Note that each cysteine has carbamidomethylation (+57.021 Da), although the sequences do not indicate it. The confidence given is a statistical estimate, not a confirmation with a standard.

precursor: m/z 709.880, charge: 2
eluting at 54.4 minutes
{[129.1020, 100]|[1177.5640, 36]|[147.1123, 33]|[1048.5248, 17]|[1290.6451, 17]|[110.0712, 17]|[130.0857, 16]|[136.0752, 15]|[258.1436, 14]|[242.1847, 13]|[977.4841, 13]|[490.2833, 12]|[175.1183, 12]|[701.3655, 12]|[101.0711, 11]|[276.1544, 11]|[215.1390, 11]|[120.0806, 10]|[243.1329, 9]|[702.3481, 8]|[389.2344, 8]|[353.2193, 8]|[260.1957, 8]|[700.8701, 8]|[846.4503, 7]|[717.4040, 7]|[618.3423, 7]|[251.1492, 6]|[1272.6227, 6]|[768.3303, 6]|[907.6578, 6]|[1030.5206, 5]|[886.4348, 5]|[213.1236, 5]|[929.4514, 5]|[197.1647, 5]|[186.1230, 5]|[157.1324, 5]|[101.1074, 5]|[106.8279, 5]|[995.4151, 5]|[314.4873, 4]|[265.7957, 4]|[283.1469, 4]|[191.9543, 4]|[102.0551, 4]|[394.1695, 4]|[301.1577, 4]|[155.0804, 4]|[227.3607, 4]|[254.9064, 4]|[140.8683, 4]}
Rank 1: KLEAMEVQTLEK
P(correct): 99%
Molecular formula: C61H107N15O21S
Calculated mass: 1417.7487 Da
Explained intensity: 72%
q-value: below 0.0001
Order taken from the database: none
Ions assigned: y1-18 at 129.1020, y10 at 1177.5640, y1 at 147.1123, y9 at 1048.5248, y11 at 1290.6451, y1-17 at 130.0857, y2-18 at 258.1436, b2 at 242.1847, y8 at 977.4841, y4 at 490.2833, p-17^2 at 701.3655, imm(Q) at 101.0711, y2 at 276.1544, internal-TL at 215.1390, internal-LE at 243.1329, b6 at 702.3481, y3 at 389.2344, b3-18 at 353.2193, p-18^2 at 700.8701, y7 at 846.4503, y6 at 717.4040, y5 at 618.3423, b11 at 1272.6227, b9 at 1030.5206, b8 at 929.4514, a1 at 101.1074, imm(E) at 102.0551

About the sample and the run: Sample origin: Marchantia polymorpha. The sample: run type: fraction series; material: thallus with rhizoids; pooled conditions: Tak-1, Tak-2, Mpfer-1, Mpmri-1; extract: strong cation exchange fractionation; fraction: SCX fraction 8. Peptides were produced with trypsin as the protease. Spectra from Q Exactive Plus, fragmentation method HCD.